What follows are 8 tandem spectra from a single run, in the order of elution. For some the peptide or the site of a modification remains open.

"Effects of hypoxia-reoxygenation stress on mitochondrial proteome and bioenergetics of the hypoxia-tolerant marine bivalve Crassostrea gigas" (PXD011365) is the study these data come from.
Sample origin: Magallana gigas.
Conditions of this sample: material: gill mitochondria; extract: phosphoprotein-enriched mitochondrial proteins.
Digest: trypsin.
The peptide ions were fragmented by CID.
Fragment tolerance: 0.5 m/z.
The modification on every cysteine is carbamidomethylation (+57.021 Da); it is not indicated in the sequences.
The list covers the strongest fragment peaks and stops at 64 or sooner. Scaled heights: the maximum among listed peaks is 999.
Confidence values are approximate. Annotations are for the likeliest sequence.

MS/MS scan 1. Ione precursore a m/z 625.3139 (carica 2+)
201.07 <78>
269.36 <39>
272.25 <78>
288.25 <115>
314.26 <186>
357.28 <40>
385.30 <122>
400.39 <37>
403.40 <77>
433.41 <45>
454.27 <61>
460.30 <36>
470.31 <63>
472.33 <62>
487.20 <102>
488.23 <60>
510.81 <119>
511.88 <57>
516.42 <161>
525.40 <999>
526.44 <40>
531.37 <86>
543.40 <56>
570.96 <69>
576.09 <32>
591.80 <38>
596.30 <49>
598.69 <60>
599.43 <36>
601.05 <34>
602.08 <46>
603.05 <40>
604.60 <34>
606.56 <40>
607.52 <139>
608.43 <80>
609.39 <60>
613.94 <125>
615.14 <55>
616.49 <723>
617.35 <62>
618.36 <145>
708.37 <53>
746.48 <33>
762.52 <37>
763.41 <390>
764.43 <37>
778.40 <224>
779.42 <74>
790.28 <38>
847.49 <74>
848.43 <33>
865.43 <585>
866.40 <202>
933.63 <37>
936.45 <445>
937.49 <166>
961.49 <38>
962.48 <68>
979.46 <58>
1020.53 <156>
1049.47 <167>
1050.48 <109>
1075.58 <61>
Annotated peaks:
201.07 b2
288.25 y2
314.26 b3
357.28 a4
385.30 b4
403.40 y3
454.27 b5-18
472.33 b5
516.42 y9-18(2+)
525.40 y9(2+)
531.37 y4
616.49 prec-18(2+)
618.36 y5
778.40 y6
779.42 y6 M+1
865.43 y7
866.40 y7 M+1
936.45 y8
937.49 y8 M+1
962.48 b9
1049.47 y9
1050.48 y9 M+1
1075.58 b10
Likeliest peptide: SIIASCSQDLR
Confidence in the match: almost certain, 99%
Other possibilities: none
Precursor error: +0.0 ppm | Matched intensity: 65% | Order not fixed by the main ion series: S1-I2

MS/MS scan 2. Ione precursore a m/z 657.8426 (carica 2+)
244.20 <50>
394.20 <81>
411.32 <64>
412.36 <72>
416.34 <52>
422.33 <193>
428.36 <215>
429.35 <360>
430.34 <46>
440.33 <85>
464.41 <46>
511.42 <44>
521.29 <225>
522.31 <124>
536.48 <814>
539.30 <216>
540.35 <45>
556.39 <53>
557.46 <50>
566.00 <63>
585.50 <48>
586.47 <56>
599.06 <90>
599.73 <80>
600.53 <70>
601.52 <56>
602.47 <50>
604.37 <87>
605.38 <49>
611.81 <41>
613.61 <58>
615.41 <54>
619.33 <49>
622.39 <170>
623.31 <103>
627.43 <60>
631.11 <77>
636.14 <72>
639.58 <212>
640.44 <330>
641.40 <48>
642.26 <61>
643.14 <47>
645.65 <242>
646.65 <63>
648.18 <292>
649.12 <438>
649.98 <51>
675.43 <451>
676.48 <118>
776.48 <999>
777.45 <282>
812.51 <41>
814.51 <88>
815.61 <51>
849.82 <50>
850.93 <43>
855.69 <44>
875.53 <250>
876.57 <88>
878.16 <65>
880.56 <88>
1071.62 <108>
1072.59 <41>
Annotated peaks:
244.20 b2
412.36 a4
422.33 b4-18
429.35 y7-18(2+)
440.33 b4
521.29 b5-18
536.48 y9(2+)
539.30 b5
540.35 b5 M+1
622.39 b6-18
640.44 b6
641.40 b6 M+1
649.12 prec-18(2+)
675.43 y5
676.48 y5 M+1
776.48 y6
777.45 y6 M+1
875.53 y7
876.57 y7 M+1
1071.62 y9
1072.59 y9 M+1
Likeliest peptide: ENPVVTPQFQR
Confidence in the match: highly likely, 90%
Other possibilities: none
Precursor error: -1.6 ppm | Matched intensity: 61% | Order not fixed by the main ion series: E1-N2, P3-V4, P7-R11

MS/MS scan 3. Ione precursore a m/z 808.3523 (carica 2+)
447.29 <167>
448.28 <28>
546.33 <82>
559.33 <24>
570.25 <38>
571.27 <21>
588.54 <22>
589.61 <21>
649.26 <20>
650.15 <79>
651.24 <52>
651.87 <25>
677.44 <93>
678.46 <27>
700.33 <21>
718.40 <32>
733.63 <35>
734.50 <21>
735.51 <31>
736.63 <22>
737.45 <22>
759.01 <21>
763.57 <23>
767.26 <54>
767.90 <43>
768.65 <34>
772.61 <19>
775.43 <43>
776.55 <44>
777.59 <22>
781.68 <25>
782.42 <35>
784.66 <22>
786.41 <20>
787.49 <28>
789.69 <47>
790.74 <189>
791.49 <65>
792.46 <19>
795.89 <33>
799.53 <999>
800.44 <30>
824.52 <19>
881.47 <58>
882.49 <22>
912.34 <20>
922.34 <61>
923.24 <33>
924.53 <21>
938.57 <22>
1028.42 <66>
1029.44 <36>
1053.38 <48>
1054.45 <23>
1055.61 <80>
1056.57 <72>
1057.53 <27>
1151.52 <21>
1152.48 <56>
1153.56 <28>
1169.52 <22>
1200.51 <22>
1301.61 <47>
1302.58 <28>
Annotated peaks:
447.29 y4
448.28 y4 M+1
546.33 y5
570.25 b5-18
677.44 y6
678.46 y6 M+1
799.53 prec-18(2+)
824.52 y7
881.47 y8
882.49 y8 M+1
922.34 b8-17
923.24 b8-17 M+1
1028.42 y9
1029.44 y9 M+1
1053.38 b9-17
1054.45 b9-17 M+1
1151.52 b10-18
1152.48 b10-17
1153.56 b10-17 M+1
1169.52 b10
1200.51 y11
1301.61 y12
1302.58 y12 M+1
Likeliest peptide: QWTGDM[Oxidation]GFMVGTNR
Confidence in the match: almost certain, 99%
Other possibilities: none
Precursor error: -1.1 ppm | Matched intensity: 57% | Organism: Magallana gigas | Order not fixed by the main ion series: Q1-W2, G4-D5, G11-R14

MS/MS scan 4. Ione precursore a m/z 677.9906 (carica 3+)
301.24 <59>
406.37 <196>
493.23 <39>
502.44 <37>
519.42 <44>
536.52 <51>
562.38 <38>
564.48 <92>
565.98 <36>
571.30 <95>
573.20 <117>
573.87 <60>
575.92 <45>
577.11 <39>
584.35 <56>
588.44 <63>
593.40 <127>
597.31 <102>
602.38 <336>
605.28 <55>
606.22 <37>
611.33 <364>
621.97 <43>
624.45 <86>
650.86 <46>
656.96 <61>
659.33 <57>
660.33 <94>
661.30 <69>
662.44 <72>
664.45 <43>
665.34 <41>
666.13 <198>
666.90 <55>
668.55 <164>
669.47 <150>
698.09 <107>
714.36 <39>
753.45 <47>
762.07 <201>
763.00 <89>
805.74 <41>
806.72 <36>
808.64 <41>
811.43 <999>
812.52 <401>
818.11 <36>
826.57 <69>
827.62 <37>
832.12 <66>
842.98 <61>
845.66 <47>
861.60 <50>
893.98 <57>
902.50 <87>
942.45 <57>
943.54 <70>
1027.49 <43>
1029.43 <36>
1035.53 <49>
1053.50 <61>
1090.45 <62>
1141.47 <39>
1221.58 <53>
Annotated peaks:
406.37 y7(2+)
502.44 b9(2+)
565.98 y10(2+)
602.38 b11-18(2+)
611.33 b11(2+)
714.36 y6
811.43 y7
812.52 y7 M+1
893.98 b16(2+)
902.50 b8
942.45 y8
943.54 b17(2+)
1029.43 y9
1090.45 b10
1221.58 b11
Likeliest peptide: LKDDDSDITSMPSAYFVK
Confidence in the match: highly likely, 90%
Other possibilities: none
Precursor error: -0.3 ppm | Matched intensity: 45% | Order not fixed by the main ion series: L1-I8, S13-F16

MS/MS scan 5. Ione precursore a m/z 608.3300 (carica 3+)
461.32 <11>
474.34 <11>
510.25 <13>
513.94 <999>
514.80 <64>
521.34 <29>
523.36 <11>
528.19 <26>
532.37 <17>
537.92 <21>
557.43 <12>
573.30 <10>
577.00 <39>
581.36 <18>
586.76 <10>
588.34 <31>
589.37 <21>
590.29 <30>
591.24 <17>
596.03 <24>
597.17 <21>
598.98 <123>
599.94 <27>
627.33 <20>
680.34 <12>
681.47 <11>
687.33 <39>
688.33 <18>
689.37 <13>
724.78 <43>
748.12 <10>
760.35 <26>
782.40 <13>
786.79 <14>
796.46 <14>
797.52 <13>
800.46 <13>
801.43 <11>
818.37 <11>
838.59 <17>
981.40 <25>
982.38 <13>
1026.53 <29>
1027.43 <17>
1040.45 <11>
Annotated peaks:
521.34 y9(2+)
760.35 y6
Likeliest peptide: TPVLHFSPALYSYVTK
Confidence in the match: highly likely, 90%
Other possibilities: none
Precursor error: +0.9 ppm | Matched intensity: 3% | Organism: Magallana gigas | Order not fixed by the main ion series: T1-S7, P8-L10, Y11-K16

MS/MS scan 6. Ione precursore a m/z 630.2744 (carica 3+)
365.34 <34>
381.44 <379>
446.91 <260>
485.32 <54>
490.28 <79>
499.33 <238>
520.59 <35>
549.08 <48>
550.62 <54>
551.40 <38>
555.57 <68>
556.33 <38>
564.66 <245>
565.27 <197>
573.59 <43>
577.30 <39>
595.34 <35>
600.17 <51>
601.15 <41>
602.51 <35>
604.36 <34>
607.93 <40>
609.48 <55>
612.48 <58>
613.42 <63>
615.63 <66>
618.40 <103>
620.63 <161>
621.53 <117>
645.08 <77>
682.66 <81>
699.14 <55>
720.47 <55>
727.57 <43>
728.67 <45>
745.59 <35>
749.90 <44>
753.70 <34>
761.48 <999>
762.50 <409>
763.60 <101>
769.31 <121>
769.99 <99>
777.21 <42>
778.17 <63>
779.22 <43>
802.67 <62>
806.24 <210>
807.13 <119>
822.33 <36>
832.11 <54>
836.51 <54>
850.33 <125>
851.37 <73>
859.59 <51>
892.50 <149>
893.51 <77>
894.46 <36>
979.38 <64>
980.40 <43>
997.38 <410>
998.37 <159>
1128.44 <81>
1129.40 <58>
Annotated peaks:
365.34 y3
381.44 y7(2+)
446.91 y8(2+)
499.33 b9(2+)
564.66 b10(2+)
577.30 b5
761.48 y7
762.50 y7 M+1
836.51 b15(2+)
850.33 b8
851.37 b8 M+1
892.50 y8
893.51 y8 M+1
979.38 b9-18
980.40 b9-18 M+1
997.38 b9
998.37 b9 M+1
1128.44 b10
1129.40 b10 M+1
Likeliest peptide: CAEESTDGFMPDLAFAK
Confidence in the match: highly likely, 90%
Other possibilities: none
Precursor error: -0.3 ppm | Matched intensity: 56% | Order not fixed by the main ion series: C1-S5, T6-G8, P11-A14, A16-K17

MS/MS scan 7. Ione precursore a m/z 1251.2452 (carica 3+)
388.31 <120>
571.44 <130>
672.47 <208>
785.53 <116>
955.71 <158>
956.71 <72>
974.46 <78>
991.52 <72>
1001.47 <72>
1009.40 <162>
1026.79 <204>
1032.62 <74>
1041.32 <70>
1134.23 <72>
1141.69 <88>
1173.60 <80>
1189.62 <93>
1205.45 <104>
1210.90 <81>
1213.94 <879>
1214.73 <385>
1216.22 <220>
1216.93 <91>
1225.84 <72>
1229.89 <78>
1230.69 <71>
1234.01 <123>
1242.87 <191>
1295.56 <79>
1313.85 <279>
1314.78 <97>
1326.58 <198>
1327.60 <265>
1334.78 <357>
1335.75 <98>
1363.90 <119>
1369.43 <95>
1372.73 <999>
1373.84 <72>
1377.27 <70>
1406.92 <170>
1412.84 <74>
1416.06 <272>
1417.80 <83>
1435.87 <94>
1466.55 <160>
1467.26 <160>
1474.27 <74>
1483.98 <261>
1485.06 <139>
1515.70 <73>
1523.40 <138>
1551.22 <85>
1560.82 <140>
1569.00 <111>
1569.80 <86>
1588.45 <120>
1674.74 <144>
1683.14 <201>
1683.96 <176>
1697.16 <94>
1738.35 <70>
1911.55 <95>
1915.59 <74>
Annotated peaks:
388.31 y4
991.52 b10-18
1001.47 y17(2+)
1009.40 b10
1213.94 y21(2+)
1295.56 y22(2+)
1326.58 b13
1416.06 y25(2+)
1466.55 y26(2+)
1569.00 b28(2+)
1683.14 b30(2+)
Likeliest peptide: YTADAGEITSPGYPNVNYANFQTCTWTIDIPSGK
Confidence in the match: about even, 60%
Other possibilities: none

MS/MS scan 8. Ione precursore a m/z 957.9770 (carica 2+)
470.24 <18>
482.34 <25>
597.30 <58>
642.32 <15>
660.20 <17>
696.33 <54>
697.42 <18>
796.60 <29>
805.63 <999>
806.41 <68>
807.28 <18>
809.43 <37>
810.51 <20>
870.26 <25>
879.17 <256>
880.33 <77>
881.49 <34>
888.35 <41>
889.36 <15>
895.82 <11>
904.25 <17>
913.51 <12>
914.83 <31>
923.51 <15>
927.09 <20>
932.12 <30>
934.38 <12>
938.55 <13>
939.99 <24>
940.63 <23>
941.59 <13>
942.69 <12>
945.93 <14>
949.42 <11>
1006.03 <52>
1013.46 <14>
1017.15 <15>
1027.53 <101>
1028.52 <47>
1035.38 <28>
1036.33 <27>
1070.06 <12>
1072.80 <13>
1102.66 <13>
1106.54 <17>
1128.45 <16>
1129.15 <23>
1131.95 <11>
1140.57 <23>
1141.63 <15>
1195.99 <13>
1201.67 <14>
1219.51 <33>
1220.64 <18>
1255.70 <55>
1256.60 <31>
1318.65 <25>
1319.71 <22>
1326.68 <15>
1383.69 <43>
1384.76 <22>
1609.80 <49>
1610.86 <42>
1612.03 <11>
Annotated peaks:
482.34 y4
597.30 y5
696.33 y6
697.42 y6 M+1
805.63 y15(2+)
809.43 y7
810.51 y7 M+1
879.17 y16(2+)
888.35 b9
889.36 b9 M+1
1027.53 y9
1028.52 y9 M+1
1035.38 b10
1106.54 b11
1140.57 y10
1141.63 y10 M+1
1219.51 b12
1220.64 b12 M+1
1255.70 y11
1256.60 y11 M+1
1318.65 b13
1319.71 b13 M+1
1383.69 y13
1384.76 y13 M+1
1609.80 y15
1610.86 y15 M+1
Likeliest peptide: SAFPEGADIFALVDSTFK
Confidence in the match: almost certain, 99%
Other possibilities: none
Precursor error: -0.9 ppm | Matched intensity: 72% | Order not fixed by the main ion series: S1-A2, P4-E5, G6-A7, S15-K18